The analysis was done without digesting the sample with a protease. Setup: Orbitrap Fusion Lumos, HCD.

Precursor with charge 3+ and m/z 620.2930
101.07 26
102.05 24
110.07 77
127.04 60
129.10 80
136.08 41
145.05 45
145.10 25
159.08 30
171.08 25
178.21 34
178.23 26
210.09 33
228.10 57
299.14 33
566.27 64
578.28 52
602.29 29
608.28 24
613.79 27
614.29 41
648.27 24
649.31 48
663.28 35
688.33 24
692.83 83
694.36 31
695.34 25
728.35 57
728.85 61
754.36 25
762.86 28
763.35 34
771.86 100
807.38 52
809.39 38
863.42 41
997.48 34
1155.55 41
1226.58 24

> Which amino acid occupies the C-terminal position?
It is tyrosine (Y).

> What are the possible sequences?
1. GSTASASAAGTSTDKNRNY (secure, 99%)

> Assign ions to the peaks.
136.08: imm(Y), 159.08: internal-AS, 228.10: b3-H2O+, 299.14: b4-H2O+, 566.27: y4+, 578.28: y10++, 613.79: y11++, 614.29: prec-H2O+++, 649.31: y12++, 692.83: y13++, 694.36: y5+, 728.35: y14++, 728.85: y14++ isotope, 762.86: y15-H2O++, 763.35: y15-NH3++, 771.86: y15++, 807.38: y16++, 809.39: y6+, 997.48: y8+, 1155.55: y10+, 1226.58: y11+

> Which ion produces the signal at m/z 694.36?
m/z 694.36 is identified as y5+, representing the last 5 residues (KNRNY), charge 1+.

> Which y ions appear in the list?
y4, y5, y6, y8, y10, y11, y12, y13, y14, y15 and y16.

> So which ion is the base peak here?
The ion at m/z 771.86 is y15++, corresponding to the last 15 residues (SASAAGTSTDKNRNY), charge 2+.